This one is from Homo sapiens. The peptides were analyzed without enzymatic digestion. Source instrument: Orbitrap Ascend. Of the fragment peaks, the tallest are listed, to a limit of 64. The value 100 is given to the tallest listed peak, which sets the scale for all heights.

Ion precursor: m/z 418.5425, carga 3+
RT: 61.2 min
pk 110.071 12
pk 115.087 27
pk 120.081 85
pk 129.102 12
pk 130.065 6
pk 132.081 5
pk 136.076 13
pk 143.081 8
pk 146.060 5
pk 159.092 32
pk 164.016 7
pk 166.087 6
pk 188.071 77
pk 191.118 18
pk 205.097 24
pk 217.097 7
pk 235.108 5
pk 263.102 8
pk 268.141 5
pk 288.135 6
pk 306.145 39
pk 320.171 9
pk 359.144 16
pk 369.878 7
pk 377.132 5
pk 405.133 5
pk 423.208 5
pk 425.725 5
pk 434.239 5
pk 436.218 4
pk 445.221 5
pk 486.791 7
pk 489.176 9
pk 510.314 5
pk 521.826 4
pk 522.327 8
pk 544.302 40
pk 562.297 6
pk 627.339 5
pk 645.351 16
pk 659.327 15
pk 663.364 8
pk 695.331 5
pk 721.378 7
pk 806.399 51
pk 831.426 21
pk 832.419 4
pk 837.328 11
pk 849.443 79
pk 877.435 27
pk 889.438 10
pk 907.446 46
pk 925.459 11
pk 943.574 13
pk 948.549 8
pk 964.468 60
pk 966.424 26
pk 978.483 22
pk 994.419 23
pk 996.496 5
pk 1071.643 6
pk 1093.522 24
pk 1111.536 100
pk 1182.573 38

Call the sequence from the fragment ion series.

Precursor neutral mass is 1252.606 Da (m/z 418.5425, charge state 3+).

y series read C-terminus first; origin at water plus a proton (19.018):
y1 205.097: +186.079 = W
y2 306.145: +101.048 = T
y3 434.239: +128.094 = K
y5 721.378: +287.139 = a gap that fits M + R, or T + W (order open)
y6 849.443: +128.065 = Q
y7 964.468: +115.025 = D
y8 1111.536: +147.068 = F
y9 1182.573: +71.037 = A
MH+ minus the last y ion: 71.04 = A

Together the steps give AAFDQ[gap 287.139]KTW, with each open stretch written as its mass.

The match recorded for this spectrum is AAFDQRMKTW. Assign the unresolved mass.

287.139 = RM (calculated 287.142)
Its calculated mass is 1252.602 Da, and the precursor gives 1252.606.

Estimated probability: 0.99
Annotation: y(1) (205.097); y(2) (306.145); y(3) (434.239); y(5) (721.378); y(6) (849.443); y(7) (964.468); y(8) (1111.536); y(9) (1182.573); b(2) (143.081); y(2)-H2O (288.135); y(6)-H2O (831.426); y(6)-NH3 (832.419); y(8)-H2O (1093.522); a(2) (115.087); FD-CO internal (235.108); FD internal (263.102); QRMK internal (544.302); imm(F) (120.081); imm(W) (159.092)